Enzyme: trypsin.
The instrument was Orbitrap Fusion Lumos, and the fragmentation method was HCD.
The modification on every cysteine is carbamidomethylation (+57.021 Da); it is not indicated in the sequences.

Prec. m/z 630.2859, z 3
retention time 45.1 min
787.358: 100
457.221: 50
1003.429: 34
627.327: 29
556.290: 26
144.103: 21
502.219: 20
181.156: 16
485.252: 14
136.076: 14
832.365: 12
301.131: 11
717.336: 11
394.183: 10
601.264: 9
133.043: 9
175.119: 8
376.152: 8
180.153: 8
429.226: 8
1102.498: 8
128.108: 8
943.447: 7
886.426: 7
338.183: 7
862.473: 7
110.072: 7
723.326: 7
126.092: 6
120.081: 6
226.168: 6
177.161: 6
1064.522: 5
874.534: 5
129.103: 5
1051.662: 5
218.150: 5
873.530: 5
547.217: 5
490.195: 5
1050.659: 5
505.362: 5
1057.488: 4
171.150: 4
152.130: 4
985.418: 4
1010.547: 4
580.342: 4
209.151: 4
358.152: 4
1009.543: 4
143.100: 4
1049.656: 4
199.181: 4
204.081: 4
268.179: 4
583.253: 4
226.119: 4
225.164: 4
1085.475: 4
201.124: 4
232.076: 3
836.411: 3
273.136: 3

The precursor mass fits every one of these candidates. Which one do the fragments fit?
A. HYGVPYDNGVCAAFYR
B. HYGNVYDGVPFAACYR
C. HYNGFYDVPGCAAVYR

Option A: HYGVPYDNGVCAAFYR.

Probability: 99%
Assigned peaks: 110.072 is Imm-H | 120.081 is Imm-F | 133.043 is Imm-C(cam) | 136.076 is Imm-Y | 175.119 is y1 | 204.081 is int CA-CO | 232.076 is int CA | 273.136 is a2 | 301.131 is b2 | 338.183 is y2 | 358.152 is b3 | 376.152 is int PYD | 394.183 is y6++ | 429.226 is a4 | 457.221 is b4 | 485.252 is y3 | 490.195 is int PYDN | 502.219 is b9++ | 547.217 is int PYDNG | 556.290 is y4 | 627.327 is y5 | 717.336 is b6 | 787.358 is y6 | 832.365 is b7 | 886.426 is y7 | 943.447 is y8 | 985.418 is b9-H2O | 1003.429 is b9 | 1057.488 is y9 | 1085.475 is b10-NH3 | 1102.498 is b10